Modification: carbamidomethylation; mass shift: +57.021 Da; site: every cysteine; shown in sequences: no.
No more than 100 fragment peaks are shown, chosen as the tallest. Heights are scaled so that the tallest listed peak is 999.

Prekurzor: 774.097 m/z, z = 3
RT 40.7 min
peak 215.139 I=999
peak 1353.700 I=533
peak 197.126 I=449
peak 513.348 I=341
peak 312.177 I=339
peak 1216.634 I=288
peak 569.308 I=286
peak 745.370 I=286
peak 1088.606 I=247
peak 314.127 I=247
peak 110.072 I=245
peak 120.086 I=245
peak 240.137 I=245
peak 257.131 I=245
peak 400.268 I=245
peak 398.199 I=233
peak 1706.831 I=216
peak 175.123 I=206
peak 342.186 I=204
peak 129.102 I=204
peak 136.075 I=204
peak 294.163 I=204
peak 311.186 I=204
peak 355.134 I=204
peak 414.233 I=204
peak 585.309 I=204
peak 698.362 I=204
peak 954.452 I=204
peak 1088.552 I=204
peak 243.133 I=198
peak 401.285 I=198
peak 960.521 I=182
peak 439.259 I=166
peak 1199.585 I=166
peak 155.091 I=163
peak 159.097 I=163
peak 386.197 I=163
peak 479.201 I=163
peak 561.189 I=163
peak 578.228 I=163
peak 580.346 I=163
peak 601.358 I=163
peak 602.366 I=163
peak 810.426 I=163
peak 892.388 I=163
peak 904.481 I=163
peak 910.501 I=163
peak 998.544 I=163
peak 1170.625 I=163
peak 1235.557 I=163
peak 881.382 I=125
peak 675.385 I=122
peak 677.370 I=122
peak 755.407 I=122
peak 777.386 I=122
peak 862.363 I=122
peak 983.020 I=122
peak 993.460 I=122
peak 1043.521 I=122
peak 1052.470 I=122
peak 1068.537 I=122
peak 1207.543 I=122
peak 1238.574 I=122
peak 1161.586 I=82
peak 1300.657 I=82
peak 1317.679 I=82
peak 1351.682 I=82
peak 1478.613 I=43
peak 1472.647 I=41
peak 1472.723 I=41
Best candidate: EILTLLQGVHQGAGFQDIPKR
Confidence: 90%
Alternatives: none in contention
PTMs: none
Monoisotopic mass: 2319.2699 Da
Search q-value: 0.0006
Protein: Translin (TSN, G1U7Q6)
Species: Oryctolagus cuniculus
Stretches of unproven order: E1-I2, T4-Q7, G8-V9, G12-A13, G14-D17, P19-R21
Assigned peaks:
imm. H: 110.072
a2: 215.139
b2: 243.133
y3: 400.268
b4-H2O: 439.259
y4: 513.348
y14²⁺: 755.407
y15-H2O²⁺: 810.426
b17²⁺: 904.481
y8: 960.521
y18²⁺: 983.020
y10: 1088.606
y11: 1216.634
y12: 1353.700

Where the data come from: The sample was taken from Oryctolagus cuniculus. The sample: strain: paternal line R; material: seminal plasma; extract: 1D SDS-PAGE gel slices, in-gel trypsin digest. Protease for the digest: trypsin. Source instrument: TripleTOF 5600.